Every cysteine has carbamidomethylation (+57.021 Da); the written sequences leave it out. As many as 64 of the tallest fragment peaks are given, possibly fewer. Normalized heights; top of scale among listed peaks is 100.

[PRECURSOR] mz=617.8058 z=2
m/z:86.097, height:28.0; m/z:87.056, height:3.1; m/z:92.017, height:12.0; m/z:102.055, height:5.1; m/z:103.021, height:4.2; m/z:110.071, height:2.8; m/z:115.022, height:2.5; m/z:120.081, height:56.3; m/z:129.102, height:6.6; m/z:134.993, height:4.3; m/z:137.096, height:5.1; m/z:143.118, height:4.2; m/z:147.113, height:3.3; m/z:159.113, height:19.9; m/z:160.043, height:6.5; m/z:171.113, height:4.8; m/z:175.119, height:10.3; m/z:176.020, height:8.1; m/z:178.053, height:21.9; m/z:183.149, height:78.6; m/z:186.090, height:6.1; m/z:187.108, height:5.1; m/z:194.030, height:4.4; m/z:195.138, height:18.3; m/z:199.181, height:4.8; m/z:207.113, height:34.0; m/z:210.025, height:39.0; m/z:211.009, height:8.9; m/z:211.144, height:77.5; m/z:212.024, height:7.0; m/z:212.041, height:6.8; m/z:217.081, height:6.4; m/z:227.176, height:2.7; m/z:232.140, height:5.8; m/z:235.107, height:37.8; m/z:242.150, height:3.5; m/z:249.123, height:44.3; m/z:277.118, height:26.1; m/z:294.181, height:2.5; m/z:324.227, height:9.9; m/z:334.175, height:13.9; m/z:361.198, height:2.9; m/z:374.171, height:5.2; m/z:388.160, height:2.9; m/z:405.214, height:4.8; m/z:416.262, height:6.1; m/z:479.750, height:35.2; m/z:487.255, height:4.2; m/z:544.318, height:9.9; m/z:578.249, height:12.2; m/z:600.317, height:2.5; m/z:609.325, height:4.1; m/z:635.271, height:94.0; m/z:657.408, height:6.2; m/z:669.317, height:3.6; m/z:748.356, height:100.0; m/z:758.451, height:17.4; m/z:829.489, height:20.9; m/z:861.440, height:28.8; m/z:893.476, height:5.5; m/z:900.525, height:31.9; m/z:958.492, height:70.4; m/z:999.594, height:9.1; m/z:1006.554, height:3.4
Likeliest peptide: FEPLIGGCWR (secure)
Chemical formula: C57H83N15O14S
Error: +0.5 ppm
Explained intensity: 62%
Bond coverage: 7 of 9
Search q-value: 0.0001
Observed mass: 1233.597 Da
Annotation:
86.097: immonium L/I
102.055: immonium E
120.081: immonium F
143.118: IG-CO internal
171.113: IG internal
175.119: y1
183.149: PL-CO internal
199.181: LI-CO internal
211.144: PL internal
227.176: LI internal
249.123: a2
277.118: b2
324.227: PLI internal
361.198: y2
374.171: b3
479.750: y8 2+
487.255: b4
578.249: y4
635.271: y5
748.356: y6
861.440: y7
958.492: y8
Probable second peptide in the scan: SFVAATIQAIGR (2+, m/z 617.35): y2 232.140, b2 235.107, b3 334.175, b4 405.214, y4 416.262, y5 544.318, y6 657.408, y7 758.451, y8 829.489, y9 900.525, y10 999.594

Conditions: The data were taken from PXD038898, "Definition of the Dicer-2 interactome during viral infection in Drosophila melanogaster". This one is from Drosophila melanogaster. Conditions of this sample: material: whole adult flies; extract: anti-GFP immunoprecipitate. The proteins were cleaved with trypsin. Tandem mass spectra were obtained on Q Exactive.